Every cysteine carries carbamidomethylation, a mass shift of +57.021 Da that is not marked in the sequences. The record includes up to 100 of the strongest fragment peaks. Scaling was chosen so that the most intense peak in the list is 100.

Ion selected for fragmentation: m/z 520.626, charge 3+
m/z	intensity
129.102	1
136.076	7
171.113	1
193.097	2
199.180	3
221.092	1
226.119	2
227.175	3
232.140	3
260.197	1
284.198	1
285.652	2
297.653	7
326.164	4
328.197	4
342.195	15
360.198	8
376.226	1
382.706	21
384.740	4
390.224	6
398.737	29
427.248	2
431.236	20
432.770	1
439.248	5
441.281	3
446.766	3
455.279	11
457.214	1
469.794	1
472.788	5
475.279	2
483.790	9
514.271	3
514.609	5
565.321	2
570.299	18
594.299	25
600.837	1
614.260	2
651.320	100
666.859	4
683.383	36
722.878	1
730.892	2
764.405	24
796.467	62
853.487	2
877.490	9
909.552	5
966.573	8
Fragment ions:
232.140 → y2
360.198 → y3
431.236 → y4
594.299 → y5
297.653 → y5^2+
651.320 → y6
326.164 → y6^2+
764.405 → y7
382.706 → y7^2+
877.490 → y8
439.248 → y8^2+
457.214 → b4
570.299 → b5
285.652 → b5^2+
683.383 → b6
342.195 → b6^2+
796.467 → b7
398.737 → b7^2+
909.552 → b8
455.279 → b8^2+
966.573 → b9
483.790 → b9^2+
565.321 → b10^2+
600.837 → b11^2+
390.224 → b7-17^2+
446.766 → b8-17^2+
475.279 → b9-17^2+
171.113 → LG internal
193.097 → GY-28 internal
199.180 → LL-28 internal
221.092 → GY internal
227.175 → LL internal
284.198 → LLG internal
136.076 → imm Y
Possible peptides:
- DRANLLLLGYAQGR, 0.99
Modifications: none
Molecular formula: C68H114N22O20
Calculated mass: 1558.8580 Da
Intensity explained: 91%
Bond coverage: 9 of 13
Observed mass: 1558.856 Da

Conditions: Recorded for this sample: run type: standard. The spectra were recorded with HCD fragmentation. Origin: chemical peptide synthesis.